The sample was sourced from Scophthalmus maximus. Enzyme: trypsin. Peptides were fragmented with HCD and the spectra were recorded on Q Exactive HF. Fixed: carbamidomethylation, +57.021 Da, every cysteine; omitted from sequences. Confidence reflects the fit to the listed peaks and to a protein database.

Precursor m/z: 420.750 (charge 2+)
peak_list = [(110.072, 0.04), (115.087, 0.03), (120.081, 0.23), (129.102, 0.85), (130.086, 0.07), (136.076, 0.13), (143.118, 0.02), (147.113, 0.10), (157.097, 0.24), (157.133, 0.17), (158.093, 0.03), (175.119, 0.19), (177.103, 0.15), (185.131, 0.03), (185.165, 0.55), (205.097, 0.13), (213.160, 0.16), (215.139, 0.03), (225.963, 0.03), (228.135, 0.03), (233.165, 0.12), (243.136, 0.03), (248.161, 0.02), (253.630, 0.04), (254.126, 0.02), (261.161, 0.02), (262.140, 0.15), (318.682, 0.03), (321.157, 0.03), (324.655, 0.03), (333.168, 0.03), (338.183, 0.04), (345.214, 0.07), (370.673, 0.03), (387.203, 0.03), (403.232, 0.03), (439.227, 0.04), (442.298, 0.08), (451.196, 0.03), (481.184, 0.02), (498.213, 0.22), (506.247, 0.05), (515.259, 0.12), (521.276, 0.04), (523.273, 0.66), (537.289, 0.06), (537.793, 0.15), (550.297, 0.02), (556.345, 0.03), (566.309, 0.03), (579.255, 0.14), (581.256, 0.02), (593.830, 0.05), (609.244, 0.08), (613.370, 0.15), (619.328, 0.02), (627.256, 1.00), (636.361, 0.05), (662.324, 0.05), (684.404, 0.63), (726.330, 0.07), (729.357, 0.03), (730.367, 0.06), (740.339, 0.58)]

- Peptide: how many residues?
  It contains 9 residues.

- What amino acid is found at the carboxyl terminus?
  Lysine, K.

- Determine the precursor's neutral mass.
  M = (m/z − 1.00728) × 2 = 839.485 Da.

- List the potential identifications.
  GVAGNPVVK - 99%

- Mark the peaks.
    129.102 a2
  130.086 y1-NH3
  147.113 y1
  157.097 b2
  228.135 b3
  442.298 y4
  556.345 y5
  613.370 y6
  684.404 y7

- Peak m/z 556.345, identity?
  The peak at m/z 556.345 is assigned to y5, which represents the last 5 residues (NPVVK), charge 1+.